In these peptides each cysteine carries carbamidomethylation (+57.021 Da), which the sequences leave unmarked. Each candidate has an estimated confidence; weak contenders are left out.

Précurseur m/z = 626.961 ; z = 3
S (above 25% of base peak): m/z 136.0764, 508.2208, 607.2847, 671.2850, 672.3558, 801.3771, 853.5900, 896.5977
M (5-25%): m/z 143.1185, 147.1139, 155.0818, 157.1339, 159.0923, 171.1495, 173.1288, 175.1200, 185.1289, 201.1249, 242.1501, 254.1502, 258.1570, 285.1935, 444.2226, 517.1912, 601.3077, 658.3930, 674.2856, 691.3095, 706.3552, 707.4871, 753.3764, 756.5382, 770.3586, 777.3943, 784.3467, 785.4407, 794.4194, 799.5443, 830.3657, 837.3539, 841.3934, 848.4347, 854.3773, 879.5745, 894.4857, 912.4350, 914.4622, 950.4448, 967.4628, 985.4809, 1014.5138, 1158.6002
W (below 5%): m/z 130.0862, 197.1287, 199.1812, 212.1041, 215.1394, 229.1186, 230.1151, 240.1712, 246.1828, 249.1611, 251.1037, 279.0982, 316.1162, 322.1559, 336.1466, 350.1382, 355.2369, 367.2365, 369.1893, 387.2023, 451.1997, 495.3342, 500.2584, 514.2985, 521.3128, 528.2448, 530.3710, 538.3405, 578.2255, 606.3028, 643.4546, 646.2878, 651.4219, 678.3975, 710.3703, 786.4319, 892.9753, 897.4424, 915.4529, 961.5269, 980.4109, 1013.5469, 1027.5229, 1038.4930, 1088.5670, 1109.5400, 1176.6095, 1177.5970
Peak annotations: 136.0764 immonium Y; 175.1200 y1; 242.1501 internal-AAV; 251.1037 a2; 258.1570 y2-CH4SO; 279.0982 b2; 322.1559 y2; 336.1466 y5^2; 350.1382 b3; 355.2369 internal-LAAV; 387.2023 y3-CH4SO; 444.2226 y4-CH4SO; 451.1997 y3; 508.2208 y4; 578.2255 b5; 607.2847 y5-CH4SO; 671.2850 y5; 674.2856 b6-NH3; 691.3095 b6; 706.3552 y6-CH4SO; 770.3586 y6; 777.3943 y7-CH4SO; 837.3539 b7-NH3; 841.3934 y7; 848.4347 y8-CH4SO; 854.3773 b7; 912.4350 y8; 950.4448 b8-NH3; 961.5269 y9-CH4SO; 967.4628 b8; 1038.4930 b9; 1109.5400 b10
Top hit: YDANNIYLAAVYGEM(ox)R
Confidence in the match: 99%
Matched intensity: 38%
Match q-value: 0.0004
Protein's organism: Enterobacter cloacae
Order taken from the database: Y1-D2

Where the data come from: The sample was obtained from Enterobacter cloacae. The peptides result from digestion with trypsin. The experiment used Q Exactive Plus as its mass spectrometer. Note that fragments of known charge are reported as if singly charged.